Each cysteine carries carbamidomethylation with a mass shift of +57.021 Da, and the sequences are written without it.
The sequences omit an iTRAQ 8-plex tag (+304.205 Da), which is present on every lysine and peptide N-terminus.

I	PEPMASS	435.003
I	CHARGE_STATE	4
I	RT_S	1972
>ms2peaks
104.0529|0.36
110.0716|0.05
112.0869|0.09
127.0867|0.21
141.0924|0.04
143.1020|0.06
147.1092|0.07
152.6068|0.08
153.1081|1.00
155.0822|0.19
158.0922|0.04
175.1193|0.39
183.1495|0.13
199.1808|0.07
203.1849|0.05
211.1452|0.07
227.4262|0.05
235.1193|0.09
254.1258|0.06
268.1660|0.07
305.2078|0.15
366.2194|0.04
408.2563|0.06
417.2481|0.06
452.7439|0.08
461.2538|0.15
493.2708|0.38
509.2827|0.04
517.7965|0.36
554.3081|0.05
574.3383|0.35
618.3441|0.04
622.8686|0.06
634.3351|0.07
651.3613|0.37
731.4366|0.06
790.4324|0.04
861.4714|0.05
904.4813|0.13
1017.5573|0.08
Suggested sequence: MGPLINRPHLER (very high, 99%)
PTMs: only the fixed ones | Elemental formula: C69[13C]7H129N24[15N]O19S | Calculated mass: 1735.9822 Da | Bonds covered: 8 of 11 | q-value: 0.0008 | Protein match: 4-trimethylaminobutyraldehyde dehydrogenase (ALDH9A1, A0A8C2QRR7) | Location: 353-364 | Measured neutral mass: 1735.983 Da
Fragment matches: 104.0529 = immonium M | 110.0716 = immonium H | 112.0869 = immonium R-NH3 | 127.0867 = GP-CO internal | 155.0822 = GP internal | 158.0922 = y1-NH3+ | 175.1193 = y1+ | 183.1495 = PL-CO internal | 211.1452 = PL internal | 235.1193 = PH internal | 268.1660 = GPL internal | 408.2563 = a1+ | 417.2481 = y3+ | 452.7439 = y7-NH3++ | 461.2538 = y7++ | 493.2708 = b2+ | 509.2827 = y8-NH3++ | 517.7965 = y8++ | 554.3081 = y4+ | 574.3383 = y9++ | 622.8686 = y10++ | 634.3351 = y5-NH3+ | 651.3613 = y5+ | 790.4324 = y6-NH3+ | 904.4813 = y7-NH3+ | 1017.5573 = y8-NH3+

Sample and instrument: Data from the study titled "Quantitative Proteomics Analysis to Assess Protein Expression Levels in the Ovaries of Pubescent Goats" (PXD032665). Sample origin: Capra hircus. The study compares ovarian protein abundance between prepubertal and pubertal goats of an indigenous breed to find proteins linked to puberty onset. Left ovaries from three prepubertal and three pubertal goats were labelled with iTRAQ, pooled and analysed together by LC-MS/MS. Sample details: strain: Anhui white goat; material: ovary; itraq mix: prepubertal and pubertal ovaries. The peptides result from digestion with trypsin. Data were collected on Q Exactive HF.